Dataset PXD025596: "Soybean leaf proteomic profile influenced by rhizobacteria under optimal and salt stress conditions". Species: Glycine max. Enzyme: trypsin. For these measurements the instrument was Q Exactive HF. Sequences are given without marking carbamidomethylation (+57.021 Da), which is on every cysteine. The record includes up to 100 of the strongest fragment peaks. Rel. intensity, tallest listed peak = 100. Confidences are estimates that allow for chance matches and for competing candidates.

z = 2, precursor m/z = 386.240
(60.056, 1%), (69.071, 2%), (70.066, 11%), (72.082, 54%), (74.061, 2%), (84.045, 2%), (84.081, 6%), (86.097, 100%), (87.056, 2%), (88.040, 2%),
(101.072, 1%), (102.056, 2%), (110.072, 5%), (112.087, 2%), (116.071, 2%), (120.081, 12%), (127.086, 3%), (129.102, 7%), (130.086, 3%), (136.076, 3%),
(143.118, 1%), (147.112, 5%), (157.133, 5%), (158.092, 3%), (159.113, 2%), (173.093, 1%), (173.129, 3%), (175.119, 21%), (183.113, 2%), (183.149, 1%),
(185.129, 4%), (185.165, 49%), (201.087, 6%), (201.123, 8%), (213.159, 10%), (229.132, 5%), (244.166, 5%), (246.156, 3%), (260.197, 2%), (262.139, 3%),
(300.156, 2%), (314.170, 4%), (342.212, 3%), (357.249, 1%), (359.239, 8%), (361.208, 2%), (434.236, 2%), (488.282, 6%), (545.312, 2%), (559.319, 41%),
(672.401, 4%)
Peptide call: VIAEIAR
Confidence in the match: about even
Alternative assignments: VLAEIAR (about even)
Neutral mass: 770.465 Da
Fragment matches (best match):
86.097,Imm-L/I
72.082,Imm-V
185.165,a2+
559.319,y5+
175.119,y1+
213.159,b2+
359.239,y3+
201.087,internal AE
488.282,y4+
157.133,internal IA-CO
229.132,y2-NH3+
185.129,internal IA
672.401,y6+
314.170,internal IAE
158.092,y1-NH3+
246.156,y2+
342.212,y3-NH3+
84.045,Imm-E-H2O
112.087,Imm-R-NH3
102.056,Imm-E
173.093,internal AE-CO